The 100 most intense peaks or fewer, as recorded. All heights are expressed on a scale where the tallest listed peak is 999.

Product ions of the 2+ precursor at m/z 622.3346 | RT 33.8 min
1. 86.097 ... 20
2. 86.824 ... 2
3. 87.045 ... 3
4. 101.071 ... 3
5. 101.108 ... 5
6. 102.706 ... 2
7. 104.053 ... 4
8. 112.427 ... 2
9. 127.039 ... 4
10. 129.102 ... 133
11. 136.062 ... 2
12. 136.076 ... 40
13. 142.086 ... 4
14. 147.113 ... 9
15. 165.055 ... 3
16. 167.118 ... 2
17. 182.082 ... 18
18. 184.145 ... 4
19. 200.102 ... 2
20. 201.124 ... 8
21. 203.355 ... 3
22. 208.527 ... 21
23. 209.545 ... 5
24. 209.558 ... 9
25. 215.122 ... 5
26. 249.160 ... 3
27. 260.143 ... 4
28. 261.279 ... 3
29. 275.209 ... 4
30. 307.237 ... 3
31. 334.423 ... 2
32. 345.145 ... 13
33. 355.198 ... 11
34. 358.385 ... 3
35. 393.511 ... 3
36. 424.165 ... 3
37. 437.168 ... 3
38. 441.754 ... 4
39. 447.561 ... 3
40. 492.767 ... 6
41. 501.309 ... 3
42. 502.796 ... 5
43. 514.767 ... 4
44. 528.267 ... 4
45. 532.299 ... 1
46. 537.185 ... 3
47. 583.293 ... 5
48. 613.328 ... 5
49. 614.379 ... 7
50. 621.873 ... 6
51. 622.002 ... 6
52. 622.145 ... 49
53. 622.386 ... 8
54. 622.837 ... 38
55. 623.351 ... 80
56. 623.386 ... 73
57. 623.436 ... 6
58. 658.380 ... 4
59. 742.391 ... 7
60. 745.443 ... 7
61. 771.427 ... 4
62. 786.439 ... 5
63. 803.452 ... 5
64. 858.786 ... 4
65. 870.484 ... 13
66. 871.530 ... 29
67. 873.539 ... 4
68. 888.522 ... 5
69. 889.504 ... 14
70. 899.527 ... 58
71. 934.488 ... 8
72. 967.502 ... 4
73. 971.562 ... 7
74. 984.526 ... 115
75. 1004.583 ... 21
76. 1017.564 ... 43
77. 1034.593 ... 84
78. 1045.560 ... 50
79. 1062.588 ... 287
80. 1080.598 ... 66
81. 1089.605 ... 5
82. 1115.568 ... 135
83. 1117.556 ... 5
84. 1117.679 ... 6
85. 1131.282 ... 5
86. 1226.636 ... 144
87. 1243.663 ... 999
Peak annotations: y1 182.082, y2 345.145, y5 742.391, y6 870.484, y7 984.526, y7 2+ 492.767, y8 1115.568, b2 260.143, b5 658.380, b6 786.439, b7 899.527, b8 1062.588, y7-NH3 967.502, b7-NH3 2+ 441.754, b8-NH3 1045.560, a1 101.108, a7 871.530, a8 1034.593, parent-H2O 2+ 613.328, parent 1243.663, Imm-L/I 86.097, Imm-Q 101.071, Imm-M 104.053, Imm-Y 136.076
Likeliest peptide: KMNKRQLYY (near certain)
PTMs: none; Calculated monoisotopic mass: 1242.6543 Da; Bond coverage: 8 of 8; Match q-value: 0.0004; Protein match: Signal peptidase complex catalytic subunit SEC11C (SEC11C, Q9BY50); Location: 24-32

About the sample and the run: Organism: Homo sapiens. Recorded for this sample: material: lung tumor tissue; clinical group: non-small cell lung carcinoma; extract: MHC class I immunoprecipitation (W6/32), eluted peptides. Enzyme: none (no digestion step). The measurements were made on orbitrap.